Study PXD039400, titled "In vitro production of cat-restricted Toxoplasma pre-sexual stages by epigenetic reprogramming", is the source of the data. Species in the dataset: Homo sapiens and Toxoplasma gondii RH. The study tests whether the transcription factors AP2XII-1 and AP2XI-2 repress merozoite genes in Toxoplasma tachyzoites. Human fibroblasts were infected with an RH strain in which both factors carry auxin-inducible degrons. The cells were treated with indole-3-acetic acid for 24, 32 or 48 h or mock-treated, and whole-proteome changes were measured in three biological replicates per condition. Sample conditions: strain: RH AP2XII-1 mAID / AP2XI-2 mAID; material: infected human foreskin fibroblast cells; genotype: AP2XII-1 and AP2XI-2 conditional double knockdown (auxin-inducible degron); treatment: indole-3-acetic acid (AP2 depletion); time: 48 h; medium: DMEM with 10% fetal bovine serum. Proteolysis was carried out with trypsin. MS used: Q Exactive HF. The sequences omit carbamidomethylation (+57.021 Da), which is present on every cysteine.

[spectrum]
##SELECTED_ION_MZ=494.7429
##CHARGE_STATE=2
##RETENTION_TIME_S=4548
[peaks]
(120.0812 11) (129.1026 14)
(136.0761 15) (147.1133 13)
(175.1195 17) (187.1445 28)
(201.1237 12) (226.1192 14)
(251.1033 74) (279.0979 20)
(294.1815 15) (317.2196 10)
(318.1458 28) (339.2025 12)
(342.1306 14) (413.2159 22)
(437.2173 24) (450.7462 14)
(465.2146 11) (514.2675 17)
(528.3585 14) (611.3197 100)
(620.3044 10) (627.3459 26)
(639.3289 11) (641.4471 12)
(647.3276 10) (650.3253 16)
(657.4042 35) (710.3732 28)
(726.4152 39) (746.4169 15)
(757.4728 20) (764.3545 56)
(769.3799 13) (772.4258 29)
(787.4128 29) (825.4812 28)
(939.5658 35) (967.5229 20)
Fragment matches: 120.0812 Imm-F | 129.1026 y1-H2O | 136.0761 Imm-Y | 147.1133 y1 | 251.1033 a2 | 279.0979 b2 | 294.1815 y2 | 318.1458 internal PGY | 465.2146 internal PGYF | 514.2675 y4 | 611.3197 y5
Best match: DYVPGYFK
Assignment confidence: very strong, 99%
Chemical formula: C49H65N9O13; Theoretical neutral mass: 987.4702 Da; Backbone bonds with an ion: 5 of 7; Taxon: Toxoplasma gondii; Measured neutral mass: 987.471 Da